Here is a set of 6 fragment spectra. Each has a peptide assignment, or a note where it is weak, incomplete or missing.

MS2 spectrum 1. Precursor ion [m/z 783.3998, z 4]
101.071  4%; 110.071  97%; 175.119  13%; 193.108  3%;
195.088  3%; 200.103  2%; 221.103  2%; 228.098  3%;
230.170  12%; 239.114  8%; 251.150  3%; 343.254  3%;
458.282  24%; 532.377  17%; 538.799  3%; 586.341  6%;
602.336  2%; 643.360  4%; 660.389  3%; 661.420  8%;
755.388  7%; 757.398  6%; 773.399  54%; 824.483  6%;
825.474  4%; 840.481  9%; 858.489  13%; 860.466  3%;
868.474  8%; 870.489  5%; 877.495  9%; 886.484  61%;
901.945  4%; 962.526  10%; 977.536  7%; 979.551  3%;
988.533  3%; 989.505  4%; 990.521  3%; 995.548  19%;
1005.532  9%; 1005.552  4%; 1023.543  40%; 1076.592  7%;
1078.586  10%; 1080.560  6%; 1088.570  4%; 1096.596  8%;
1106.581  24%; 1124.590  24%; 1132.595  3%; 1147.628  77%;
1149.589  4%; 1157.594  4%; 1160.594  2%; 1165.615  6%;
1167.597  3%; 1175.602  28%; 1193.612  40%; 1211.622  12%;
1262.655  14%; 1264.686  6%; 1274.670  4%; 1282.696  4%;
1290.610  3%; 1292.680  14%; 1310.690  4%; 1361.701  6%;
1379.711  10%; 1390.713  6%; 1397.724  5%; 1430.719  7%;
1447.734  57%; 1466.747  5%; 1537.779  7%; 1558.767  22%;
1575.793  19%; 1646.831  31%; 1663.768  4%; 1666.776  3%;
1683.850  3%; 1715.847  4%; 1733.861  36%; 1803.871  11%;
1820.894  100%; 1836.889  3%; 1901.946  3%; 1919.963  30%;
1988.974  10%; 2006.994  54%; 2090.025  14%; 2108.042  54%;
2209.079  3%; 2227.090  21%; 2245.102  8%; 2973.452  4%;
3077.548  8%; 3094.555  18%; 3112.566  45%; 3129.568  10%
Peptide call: unidentified

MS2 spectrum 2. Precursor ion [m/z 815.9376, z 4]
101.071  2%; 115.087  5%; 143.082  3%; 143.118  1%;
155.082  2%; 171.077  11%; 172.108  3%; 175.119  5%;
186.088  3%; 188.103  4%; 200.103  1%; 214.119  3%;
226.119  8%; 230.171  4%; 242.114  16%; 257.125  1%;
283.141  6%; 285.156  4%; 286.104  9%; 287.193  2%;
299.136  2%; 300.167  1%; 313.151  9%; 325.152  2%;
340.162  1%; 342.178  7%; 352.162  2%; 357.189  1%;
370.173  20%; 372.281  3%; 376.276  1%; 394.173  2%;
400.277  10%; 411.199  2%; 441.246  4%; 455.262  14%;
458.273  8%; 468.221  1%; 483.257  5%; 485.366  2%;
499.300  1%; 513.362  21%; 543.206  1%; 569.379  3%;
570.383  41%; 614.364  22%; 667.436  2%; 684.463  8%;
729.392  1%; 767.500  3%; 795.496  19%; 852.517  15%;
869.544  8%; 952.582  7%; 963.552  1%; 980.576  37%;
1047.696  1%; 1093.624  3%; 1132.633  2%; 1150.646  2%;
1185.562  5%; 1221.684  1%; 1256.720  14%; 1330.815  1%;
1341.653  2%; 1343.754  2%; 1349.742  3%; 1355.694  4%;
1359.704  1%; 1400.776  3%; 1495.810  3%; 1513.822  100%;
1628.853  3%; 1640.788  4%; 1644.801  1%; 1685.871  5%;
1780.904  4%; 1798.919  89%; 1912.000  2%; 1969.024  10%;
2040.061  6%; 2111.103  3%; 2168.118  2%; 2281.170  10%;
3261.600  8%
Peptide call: (tmt)-GLLGPQGQP(ox)GAAGIP(ox)GDP(ox)GSP(ox)GK(tmt)DGVP(ox)GIR
Estimated confidence: 75%
Other candidates: another sequence or form (25%)
Matched peaks:
101.071 → immonium Q
115.087 → internal-AA-CO
143.082 → internal-AA
155.082 → internal-GP
171.077 → internal-P(ox)G
175.119 → y1
186.088 → internal-QG
200.103 → internal-GAA
214.119 → internal-QP(ox)-CO
226.119 → internal-PQ
230.171 → intact tag
242.114 → internal-QP(ox)
257.125 → internal-GAAG
283.141 → internal-GPQ
286.104 → internal-P(ox)GD
287.193 → b1
299.136 → internal-GQP(ox)
313.151 → internal-P(ox)GAA
340.162 → internal-GPQG
370.173 → internal-QP(ox)GA
372.281 → a2
400.277 → b2
411.199 → internal-PQGQ
441.246 → y4-NH3
458.273 → y4
483.257 → internal-P(ox)GAAGI
485.366 → a3
513.362 → b3
543.206 → internal-P(ox)GDP(ox)GS
570.383 → b4
614.364 → y6
667.436 → b5
729.392 → y7
767.500 → a6
795.496 → b6
852.517 → b7
952.582 → a8
963.552 → b8-NH3
980.576 → b8
1093.624 → b9
1132.633 → b10-H2O
1150.646 → b10
1221.684 → b11
1256.720 → y10
1343.754 → y11
1349.742 → b13
1400.776 → y12
1495.810 → y13-H2O
1513.822 → y13
1628.853 → y14
1685.871 → y15
1780.904 → y16-H2O
1798.919 → y16
1912.000 → y17
1969.024 → y18
2040.061 → y19
2111.103 → y20
2168.118 → y21
2281.170 → y22

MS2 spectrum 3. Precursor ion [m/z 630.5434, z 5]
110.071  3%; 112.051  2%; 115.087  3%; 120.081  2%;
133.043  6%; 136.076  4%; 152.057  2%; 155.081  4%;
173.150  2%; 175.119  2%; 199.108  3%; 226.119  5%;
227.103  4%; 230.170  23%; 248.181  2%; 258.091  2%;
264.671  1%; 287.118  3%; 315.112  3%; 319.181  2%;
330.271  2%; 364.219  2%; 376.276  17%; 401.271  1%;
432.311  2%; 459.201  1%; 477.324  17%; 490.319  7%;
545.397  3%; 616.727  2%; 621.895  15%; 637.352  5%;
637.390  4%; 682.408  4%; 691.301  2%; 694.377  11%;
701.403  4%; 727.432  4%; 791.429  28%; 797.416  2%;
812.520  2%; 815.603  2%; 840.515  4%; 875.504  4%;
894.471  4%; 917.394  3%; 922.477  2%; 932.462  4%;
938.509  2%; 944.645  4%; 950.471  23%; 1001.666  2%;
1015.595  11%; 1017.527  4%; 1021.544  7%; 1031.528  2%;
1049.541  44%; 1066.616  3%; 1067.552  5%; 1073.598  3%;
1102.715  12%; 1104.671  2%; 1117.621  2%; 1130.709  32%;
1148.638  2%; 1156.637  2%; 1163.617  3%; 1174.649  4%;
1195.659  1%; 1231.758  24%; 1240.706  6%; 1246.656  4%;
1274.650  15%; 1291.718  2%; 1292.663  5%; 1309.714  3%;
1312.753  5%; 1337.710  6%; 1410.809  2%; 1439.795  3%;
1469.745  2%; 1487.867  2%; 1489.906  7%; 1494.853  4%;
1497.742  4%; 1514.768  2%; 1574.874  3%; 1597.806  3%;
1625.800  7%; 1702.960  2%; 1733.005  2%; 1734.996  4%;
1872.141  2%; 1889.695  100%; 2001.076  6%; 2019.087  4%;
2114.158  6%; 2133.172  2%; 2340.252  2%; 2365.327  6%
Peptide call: EPC(cam)HSK(tmt)VPQPGNTK(tmt)IPEPGC(cam)TK(tmt)
Estimated confidence: 99%
Mass error: +0.9 ppm | Bonds covered: 12 of 21 | Source protein: Small proline-rich protein 3 (SPRR3, Q9UBC9) | Protein's organism: Homo sapiens
Matched peaks:
110.071 → immonium H
133.043 → immonium C(cam)
199.108 → a2
227.103 → b2
230.170 → intact tag
315.112 → internal-PGC(cam)
319.181 → y3++
376.276 → y1
477.324 → y2
637.352 → y3
694.377 → y4
727.432 → internal-PGNTK(tmt)
791.429 → y5
840.515 → internal-PGNTK(tmt)I
938.509 → internal-PC(cam)HSK(tmt)V
950.471 → b6-H2O
1017.527 → y7
1049.541 → b7-H2O
1067.552 → b7
1274.650 → b9-H2O
1292.663 → b9
1487.867 → y9
1702.960 → y11
2001.076 → b14-H2O
2019.087 → b14
2114.158 → b15-H2O
2340.252 → b17-H2O

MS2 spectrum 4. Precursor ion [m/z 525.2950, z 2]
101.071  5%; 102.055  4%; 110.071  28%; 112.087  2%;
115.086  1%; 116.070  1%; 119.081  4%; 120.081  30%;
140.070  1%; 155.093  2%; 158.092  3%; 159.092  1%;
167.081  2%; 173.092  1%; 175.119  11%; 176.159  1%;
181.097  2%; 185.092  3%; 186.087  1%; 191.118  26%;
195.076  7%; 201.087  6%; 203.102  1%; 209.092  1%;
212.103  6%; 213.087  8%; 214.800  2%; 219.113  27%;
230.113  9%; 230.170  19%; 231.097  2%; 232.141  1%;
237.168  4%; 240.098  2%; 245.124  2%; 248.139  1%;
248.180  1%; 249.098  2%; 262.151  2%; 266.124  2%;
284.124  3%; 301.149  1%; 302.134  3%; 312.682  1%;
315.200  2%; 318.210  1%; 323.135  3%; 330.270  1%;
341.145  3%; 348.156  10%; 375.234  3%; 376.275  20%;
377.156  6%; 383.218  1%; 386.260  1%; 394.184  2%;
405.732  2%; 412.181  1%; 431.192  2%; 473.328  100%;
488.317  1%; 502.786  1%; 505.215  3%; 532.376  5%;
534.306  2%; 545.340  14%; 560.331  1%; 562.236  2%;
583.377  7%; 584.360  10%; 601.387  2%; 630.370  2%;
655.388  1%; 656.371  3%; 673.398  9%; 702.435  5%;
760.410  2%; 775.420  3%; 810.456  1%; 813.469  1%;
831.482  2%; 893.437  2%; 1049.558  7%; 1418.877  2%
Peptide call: FAETQPK(tmt)
Estimated confidence: 98%
Mass error: -0.1 ppm | Bonds covered: 5 of 6 | Source protein: Elongation factor 1-gamma (EEF1G, P26641) | Protein's organism: Homo sapiens
Matched peaks:
101.071 → immonium Q
102.055 → immonium E
120.081 → immonium F
173.092 → internal-AE-CO
191.118 → a2
201.087 → internal-AE
203.102 → internal-ET-CO
212.103 → internal-TQ-H2O
213.087 → internal-ET-H2O
219.113 → b2
230.113 → internal-TQ
230.170 → intact tag
231.097 → internal-ET
284.124 → internal-AET-H2O
302.134 → internal-AET
348.156 → b3
376.275 → y1
431.192 → b4-H2O
473.328 → y2
583.377 → y3-H2O
584.360 → y3-NH3
601.387 → y3
702.435 → y4
813.469 → y5-H2O
831.482 → y5

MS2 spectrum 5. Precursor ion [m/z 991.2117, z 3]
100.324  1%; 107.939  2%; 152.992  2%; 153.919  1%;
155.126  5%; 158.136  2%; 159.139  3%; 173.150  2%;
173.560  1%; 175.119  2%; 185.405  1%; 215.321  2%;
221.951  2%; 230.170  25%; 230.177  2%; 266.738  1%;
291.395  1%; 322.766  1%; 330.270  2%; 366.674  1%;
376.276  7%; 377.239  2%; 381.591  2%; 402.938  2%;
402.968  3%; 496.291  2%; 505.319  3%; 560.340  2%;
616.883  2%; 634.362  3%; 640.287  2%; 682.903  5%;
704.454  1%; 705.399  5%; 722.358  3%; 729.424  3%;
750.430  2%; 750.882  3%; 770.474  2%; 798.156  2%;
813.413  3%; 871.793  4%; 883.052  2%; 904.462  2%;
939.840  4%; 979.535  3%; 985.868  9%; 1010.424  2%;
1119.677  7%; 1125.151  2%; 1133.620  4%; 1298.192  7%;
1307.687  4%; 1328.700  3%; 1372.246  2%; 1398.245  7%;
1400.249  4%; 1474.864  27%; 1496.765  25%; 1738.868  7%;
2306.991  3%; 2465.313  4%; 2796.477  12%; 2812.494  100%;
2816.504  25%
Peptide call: (tmt)-FSEENSK(tmt)TDQNLGK(tmt)AEEK(tmt) selected as M+1
Estimated confidence: 99%
Bonds covered: 9 of 17 | Source protein: Serine protease inhibitor Kazal-type 5 (SPINK5, Q9NQ38) | Protein's organism: Homo sapiens
Matched peaks:
230.170 → intact tag
376.276 → y1
377.239 → b1
505.319 → y2
560.340 → y6++
616.883 → y7++
634.362 → y3
705.399 → y4
722.358 → b4
729.424 → y9-NH3++
1119.677 → y6
1133.620 → b14++
1298.192 → b17++
1474.864 → y9
1496.765 → b9
1738.868 → b11

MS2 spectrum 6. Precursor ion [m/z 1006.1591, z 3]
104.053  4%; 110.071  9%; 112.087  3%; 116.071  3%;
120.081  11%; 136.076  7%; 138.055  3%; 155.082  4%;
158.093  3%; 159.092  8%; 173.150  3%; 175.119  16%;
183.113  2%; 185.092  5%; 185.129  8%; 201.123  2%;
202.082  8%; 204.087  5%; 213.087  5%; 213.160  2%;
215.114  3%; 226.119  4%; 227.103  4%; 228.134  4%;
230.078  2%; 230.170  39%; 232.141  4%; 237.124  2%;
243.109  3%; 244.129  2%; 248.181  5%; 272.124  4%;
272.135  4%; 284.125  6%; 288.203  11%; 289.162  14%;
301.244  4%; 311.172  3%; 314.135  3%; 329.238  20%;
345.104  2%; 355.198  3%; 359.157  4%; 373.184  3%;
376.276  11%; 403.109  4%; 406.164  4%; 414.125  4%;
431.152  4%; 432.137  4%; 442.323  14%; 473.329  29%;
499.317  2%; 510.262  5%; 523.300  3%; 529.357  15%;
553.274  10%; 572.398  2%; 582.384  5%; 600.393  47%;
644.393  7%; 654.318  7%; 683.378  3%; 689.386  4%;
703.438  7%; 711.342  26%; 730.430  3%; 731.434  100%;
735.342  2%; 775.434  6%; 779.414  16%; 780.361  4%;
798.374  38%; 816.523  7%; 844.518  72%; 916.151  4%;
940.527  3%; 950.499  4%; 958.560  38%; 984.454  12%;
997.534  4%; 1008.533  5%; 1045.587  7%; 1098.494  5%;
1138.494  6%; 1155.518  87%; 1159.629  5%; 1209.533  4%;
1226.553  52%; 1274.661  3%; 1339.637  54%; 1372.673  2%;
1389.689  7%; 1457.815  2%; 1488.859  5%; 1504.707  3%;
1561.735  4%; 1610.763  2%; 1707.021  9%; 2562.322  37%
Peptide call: (tmt)-VLSAMINSNDDNGVLAGNW(ox)SGTYTGGR selected as M+2
Estimated confidence: 65%
Other candidates: (tmt)-VLSAM(ox)INSNDDNGVLAGNWSGTYTGGR selected as M+2 (25%); (tmt)-VLSAM(ox)INSNDDN(deam)GVLAGNWSGTYTGGR selected as M+1 (5%)
Source protein: Protein-glutamine gamma-glutamyltransferase E (TGM3, Q08188) | Protein's organism: Homo sapiens
Matched peaks, assuming the first:
104.053 → immonium M
112.087 → immonium R-NH3
136.076 → immonium Y
158.093 → y1-NH3
159.092 → immonium W
175.119 → y1
183.113 → internal-LS-H2O
185.129 → internal-LA
201.123 → internal-LS
202.082 → internal-NS
213.160 → internal-VL
215.114 → y2-NH3
228.134 → internal-IN
230.078 → internal-ND
230.170 → intact tag
232.141 → y2
243.109 → internal-AGN
272.135 → y3-NH3
289.162 → y3
301.244 → a1
329.238 → b1
345.104 → internal-NDD
373.184 → y4-NH3
431.152 → internal-NSND
432.137 → internal-SNDD
442.323 → b2
529.357 → b3
553.274 → y5
572.398 → a4
582.384 → b4-H2O
600.393 → b4
654.318 → y6
703.438 → a5
711.342 → y7
731.434 → b5
780.361 → y8-H2O
798.374 → y8
816.523 → a6
844.518 → b6
958.560 → b7
1045.587 → b8
1159.629 → b9
1274.661 → b10
1372.673 → b11-NH3
1389.689 → b11

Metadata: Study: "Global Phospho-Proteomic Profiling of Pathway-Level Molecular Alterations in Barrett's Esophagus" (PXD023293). The sample was taken from Homo sapiens. The proteins were cleaved with trypsin. Spectra from Q Exactive HF-X. Fragments with a clear isotope pattern were recalculated as singly charged ions.